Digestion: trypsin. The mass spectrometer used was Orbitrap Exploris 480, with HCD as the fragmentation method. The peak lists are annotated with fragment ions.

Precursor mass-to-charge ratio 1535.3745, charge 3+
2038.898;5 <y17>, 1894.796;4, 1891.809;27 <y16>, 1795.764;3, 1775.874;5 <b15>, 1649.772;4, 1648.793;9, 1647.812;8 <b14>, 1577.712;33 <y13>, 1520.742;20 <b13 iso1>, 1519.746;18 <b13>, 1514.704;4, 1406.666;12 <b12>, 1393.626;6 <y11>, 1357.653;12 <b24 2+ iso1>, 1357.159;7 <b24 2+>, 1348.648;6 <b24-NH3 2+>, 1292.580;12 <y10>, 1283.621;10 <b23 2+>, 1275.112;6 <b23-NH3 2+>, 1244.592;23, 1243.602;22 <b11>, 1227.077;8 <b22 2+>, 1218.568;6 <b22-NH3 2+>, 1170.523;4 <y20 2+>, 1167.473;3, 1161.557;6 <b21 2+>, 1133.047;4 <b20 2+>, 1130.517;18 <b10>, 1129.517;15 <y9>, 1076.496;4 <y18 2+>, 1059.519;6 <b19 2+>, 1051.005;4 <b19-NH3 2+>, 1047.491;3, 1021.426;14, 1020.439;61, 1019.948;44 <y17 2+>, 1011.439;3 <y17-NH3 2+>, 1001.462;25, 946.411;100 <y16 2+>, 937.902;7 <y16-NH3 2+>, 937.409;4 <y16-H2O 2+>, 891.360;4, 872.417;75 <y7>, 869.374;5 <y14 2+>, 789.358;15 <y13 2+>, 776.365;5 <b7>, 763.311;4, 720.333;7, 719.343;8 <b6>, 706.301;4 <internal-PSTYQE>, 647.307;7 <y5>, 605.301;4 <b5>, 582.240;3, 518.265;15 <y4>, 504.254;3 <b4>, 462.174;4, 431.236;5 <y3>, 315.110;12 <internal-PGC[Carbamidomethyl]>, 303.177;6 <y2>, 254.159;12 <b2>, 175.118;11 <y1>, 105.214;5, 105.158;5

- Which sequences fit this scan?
  #1 RPSYTNGPQEIYIQQGN[Deamidated]GIFGMIFPGC[Carbamidomethyl]PSTYQEPQESQQR (90%)

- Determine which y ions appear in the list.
  y1, y2, y3, y4, y5, y7, y9, y10, y11, y13, y14, y16, y17, y18 and y20.